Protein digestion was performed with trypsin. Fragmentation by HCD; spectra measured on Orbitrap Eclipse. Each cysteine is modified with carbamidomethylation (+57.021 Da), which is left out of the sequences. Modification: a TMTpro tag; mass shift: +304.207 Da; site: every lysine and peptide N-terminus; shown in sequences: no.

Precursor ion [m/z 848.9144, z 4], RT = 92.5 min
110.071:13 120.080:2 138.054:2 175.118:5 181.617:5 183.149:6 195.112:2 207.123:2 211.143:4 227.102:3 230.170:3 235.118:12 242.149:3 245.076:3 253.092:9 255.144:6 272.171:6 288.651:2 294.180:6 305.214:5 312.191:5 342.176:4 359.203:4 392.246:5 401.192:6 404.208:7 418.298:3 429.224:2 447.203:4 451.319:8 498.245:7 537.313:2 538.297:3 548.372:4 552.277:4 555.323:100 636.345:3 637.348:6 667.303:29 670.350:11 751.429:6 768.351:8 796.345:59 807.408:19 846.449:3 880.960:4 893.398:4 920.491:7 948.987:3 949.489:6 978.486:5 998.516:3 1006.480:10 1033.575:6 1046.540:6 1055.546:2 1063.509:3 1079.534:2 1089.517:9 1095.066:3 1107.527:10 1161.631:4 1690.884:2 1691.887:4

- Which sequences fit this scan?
  1. SCDEPLTPPPHS[Phospho]PTSMLQLIHDPVSPR (confidence 0.95)

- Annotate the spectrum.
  [(555.323, "y5"), (796.345, "b4"), (667.303, "b3"), (807.408, "y7"), (110.071, "immonium H"), (235.118, "internal PH"), (670.350, "y6"), (1107.527, "b7"), (1006.480, "b6"), (1089.517, "b7-18"), (253.092, "internal HD"), (768.351, "a4"), (404.208, "y7(2+)"), (920.491, "y8"), (183.149, "internal PL-28"), (255.144, "y2-17"), (294.180, "internal PLT-18"), (949.489, "y17-98(2+) iso1"), (272.171, "y2"), (1033.575, "y9"), (392.246, "b1"), (175.118, "y1"), (312.191, "internal PLT"), (305.214, "cleaved tag"), (978.486, "a6"), (893.398, "b5"), (552.277, "b2"), (211.143, "internal PL"), (359.203, "y3"), (342.176, "y3-17"), (1161.631, "y10"), (1691.887, "y15 iso1"), (245.076, "internal DE"), (948.987, "y17-98(2+)"), (538.297, "y5-17"), (242.149, "internal LQ"), (227.102, "internal EP"), (195.112, "internal PP"), (1690.884, "y15"), (1079.534, "a7"), (537.313, "y5-18"), (429.224, "internal PPPH"), (207.123, "internal PH-28")]